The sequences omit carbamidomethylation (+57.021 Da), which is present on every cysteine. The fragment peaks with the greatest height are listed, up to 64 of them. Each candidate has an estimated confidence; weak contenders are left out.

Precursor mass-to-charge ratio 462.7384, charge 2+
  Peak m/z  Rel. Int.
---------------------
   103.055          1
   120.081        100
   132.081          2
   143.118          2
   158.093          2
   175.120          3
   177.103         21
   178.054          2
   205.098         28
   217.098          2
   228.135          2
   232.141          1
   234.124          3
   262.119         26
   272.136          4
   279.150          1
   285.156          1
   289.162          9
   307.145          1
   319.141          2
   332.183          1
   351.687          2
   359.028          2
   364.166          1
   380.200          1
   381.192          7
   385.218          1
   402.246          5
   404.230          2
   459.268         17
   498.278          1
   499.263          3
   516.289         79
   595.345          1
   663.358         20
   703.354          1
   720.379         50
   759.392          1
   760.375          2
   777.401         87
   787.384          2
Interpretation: FGGFGGLGGR
ID confidence: very strong, 99%
Mods: none | Elemental formula: C42H61N13O11 | Error: +1.0 ppm | Bond coverage: 9 of 9 | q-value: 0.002 | Protein: Allergen Api m 6.03 / Api m 6.04 (P83563) | Order not fixed by the main ion series: none
Fragment ions: y1+ 175.120, y2+ 232.141, y3+ 289.162, y4+ 402.246, y5+ 459.268, y6+ 516.289, y7+ 663.358, y7++ 332.183, y8+ 720.379, y9+ 777.401, b2+ 205.098, b3+ 262.119, y1-NH3+ 158.093, y3-NH3+ 272.136, y4-NH3+ 385.218, y6-NH3+ 499.263, y8-NH3+ 703.354, y9-NH3+ 760.375, a2+ 177.103, a3+ 234.124, internal GGL 228.135, internal GGLG 285.156, internal GGFG 319.141, imm F 120.081

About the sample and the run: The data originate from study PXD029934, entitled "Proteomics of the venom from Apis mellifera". The specimen is from Apis mellifera. Conditions of this sample: material: crude venom. Peptides were produced with trypsin as the protease. Measured on Q Exactive HF-X.